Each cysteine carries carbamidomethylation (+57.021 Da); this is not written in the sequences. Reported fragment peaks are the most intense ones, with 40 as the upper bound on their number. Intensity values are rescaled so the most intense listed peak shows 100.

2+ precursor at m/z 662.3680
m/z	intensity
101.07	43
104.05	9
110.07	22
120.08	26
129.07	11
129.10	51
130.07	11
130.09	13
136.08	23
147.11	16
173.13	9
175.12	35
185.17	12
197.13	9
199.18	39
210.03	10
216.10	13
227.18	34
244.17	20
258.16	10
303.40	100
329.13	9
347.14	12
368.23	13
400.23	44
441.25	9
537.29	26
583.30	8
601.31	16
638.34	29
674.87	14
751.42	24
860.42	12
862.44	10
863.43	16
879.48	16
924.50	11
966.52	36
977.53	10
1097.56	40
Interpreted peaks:
175.12,y1 +R
400.23,y3 +PQ
537.29,y4 +H
638.34,y5 +T
751.42,y6 +L
879.48,y7 +Q
966.52,y8 +S
1097.56,y9 +M
227.18,b2 +IL
924.50,b8
199.18,a2
216.10,int SQ
329.13,int MSQ-H2O
347.14,int MSQ
101.07,imm Q
104.05,imm M
110.07,imm H
Top hit: ILMSQLTHPQR, confident, 99%
Chemical formula: C57H98N18O16S
Calculated mass: 1322.7129 Da
Error: +6.5 ppm
Bond coverage: 8 of 10
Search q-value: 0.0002
Taxon: Drosophila melanogaster
Observed mass: 1322.721 Da
Stretches of unproven order: P9-Q10

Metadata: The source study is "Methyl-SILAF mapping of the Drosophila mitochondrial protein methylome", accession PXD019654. Sampled organism(s): Drosophila melanogaster. Proteolysis was carried out with trypsin. Dissociation method: HCD.